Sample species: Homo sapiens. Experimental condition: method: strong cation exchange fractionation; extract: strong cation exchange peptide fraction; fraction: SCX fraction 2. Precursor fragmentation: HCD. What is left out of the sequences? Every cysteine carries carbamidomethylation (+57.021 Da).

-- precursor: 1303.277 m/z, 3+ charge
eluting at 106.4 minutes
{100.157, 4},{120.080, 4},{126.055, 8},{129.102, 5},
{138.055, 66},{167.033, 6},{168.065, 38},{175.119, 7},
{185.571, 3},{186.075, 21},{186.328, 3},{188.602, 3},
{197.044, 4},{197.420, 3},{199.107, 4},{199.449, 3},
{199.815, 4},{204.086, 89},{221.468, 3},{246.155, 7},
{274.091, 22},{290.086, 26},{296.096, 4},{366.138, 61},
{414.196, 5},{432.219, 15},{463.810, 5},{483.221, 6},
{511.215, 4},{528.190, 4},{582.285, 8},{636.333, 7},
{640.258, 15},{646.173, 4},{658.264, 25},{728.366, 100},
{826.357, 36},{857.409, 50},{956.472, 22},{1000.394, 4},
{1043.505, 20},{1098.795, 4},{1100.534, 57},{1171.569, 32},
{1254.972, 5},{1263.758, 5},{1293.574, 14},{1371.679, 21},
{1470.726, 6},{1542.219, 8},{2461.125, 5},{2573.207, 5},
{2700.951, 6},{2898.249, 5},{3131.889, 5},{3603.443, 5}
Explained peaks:
728.366: y7
1100.534: y11
857.409: y8
826.357: b9
1171.569: y12
658.264: b7
956.472: y9
1371.679: y14
1043.505: y10
432.219: y4
640.258: b7-H2O
1293.574: b13
175.119: y1
246.155: y2
636.333: int. PAPQEL
483.221: int. PAQGE
414.196: int. QGDL
199.107: int. PT
Matches: {"DEPTSGAPAPQELGAANQQGDLCEVSLAGSVEPAQGEAR at M+1": "fairly high"}
Elemental formula: C160H256N48O64S
Monoisotopic mass: 3905.7974 Da
Share of listed intensity explained: 49%
Protein: Golgin subfamily A member 2 (GOLGA2, Q08379)
Precursor neutral mass: 3906.809 Da (M+1 peak)
Order not shown by the fragments: D1-A7, P8-A9, P10-L13, G14-V25, S26-L27, P33-Q35, G36-E37